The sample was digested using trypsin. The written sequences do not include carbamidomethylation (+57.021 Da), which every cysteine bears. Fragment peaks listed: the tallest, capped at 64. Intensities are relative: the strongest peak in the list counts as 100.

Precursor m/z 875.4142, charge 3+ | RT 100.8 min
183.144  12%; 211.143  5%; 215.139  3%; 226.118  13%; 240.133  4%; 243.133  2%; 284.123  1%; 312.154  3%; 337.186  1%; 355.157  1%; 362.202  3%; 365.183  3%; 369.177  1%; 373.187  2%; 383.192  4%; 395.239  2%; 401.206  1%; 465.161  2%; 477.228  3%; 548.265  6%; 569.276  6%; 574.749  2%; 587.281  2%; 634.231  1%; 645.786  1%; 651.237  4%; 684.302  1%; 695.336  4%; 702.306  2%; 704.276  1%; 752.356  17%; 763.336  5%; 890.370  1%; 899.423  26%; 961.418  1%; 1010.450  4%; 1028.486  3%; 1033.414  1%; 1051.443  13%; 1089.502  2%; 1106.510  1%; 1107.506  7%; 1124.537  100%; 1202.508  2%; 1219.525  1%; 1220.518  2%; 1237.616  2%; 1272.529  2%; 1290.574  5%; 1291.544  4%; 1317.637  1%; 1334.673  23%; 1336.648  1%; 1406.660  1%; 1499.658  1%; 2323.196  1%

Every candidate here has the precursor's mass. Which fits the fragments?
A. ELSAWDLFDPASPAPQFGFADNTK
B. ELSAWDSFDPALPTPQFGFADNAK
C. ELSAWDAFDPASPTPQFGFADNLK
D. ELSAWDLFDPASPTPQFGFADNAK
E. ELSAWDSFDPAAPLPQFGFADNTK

Answer: E
Ion types: b and y; matched: 11 for A, 6 for B, 7 for C, 4 for D and 16 for E.

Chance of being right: 99%
Interpreted peaks:
m/z 362.202: y3
m/z 477.228: y4
m/z 548.265: y5
m/z 695.336: y6
m/z 752.356: y7
m/z 899.423: y8
m/z 1124.537: y10
m/z 1237.616: y11
m/z 1334.673: y12
m/z 243.133: b2
m/z 401.206: b4
m/z 587.281: b5
m/z 702.306: b6
m/z 1051.443: b9
m/z 1219.525: b11
m/z 1290.574: b12
m/z 1010.450: y9-NH3
m/z 1106.510: y10-H2O
m/z 1107.506: y10-NH3
m/z 1317.637: y12-NH3
m/z 312.154: b3-H2O
m/z 383.192: b4-H2O
m/z 569.276: b5-H2O
m/z 684.302: b6-H2O
m/z 1033.414: b9-H2O
m/z 215.139: a2
m/z 211.143: internal PL
m/z 226.118: internal PQ
m/z 240.133: internal PAA
m/z 284.123: internal DPA
m/z 337.186: internal PAAP
m/z 373.187: internal PQF
m/z 465.161: internal DSFD